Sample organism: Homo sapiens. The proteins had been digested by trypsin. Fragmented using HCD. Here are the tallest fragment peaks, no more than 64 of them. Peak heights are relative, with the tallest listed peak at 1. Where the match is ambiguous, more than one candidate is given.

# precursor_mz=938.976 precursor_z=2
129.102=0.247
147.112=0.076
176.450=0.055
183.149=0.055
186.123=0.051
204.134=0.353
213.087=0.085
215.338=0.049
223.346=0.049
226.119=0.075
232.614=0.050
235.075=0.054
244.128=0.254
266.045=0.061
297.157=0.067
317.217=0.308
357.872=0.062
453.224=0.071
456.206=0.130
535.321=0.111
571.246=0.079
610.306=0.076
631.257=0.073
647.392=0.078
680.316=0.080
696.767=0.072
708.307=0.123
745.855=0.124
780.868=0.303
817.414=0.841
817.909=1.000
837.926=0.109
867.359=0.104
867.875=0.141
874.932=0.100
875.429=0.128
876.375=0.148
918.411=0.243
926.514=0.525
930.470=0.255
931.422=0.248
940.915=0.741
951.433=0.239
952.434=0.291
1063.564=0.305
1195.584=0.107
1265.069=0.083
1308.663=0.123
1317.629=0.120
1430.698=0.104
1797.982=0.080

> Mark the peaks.
mz,ion
129.102,y1-H2O
147.112,y1
186.123,y2-H2O
204.134,y2
213.087,internal-DP
226.119,b2-H2O
244.128,b2
317.217,y3
456.206,b4
535.321,y5
708.307,internal-PDINMH
780.868,b13++
817.414,y14++
817.909,y14++ isotope
874.932,y15++
875.429,y15++ isotope
926.514,y8
930.470,parent-NH3++
951.433,b8
1063.564,y9
1308.663,y11

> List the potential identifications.
KDPDINMHPFFFALGK (0.99)

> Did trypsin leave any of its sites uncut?
After K1; 1 in total.

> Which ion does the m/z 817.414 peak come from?
m/z 817.414, ion y14++, the last 14 residues (PDINMHPFFFALGK), charge 2+.

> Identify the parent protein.
Acyl-CoA (8-3)-desaturase (FADS1, O60427), residues 228 to 243.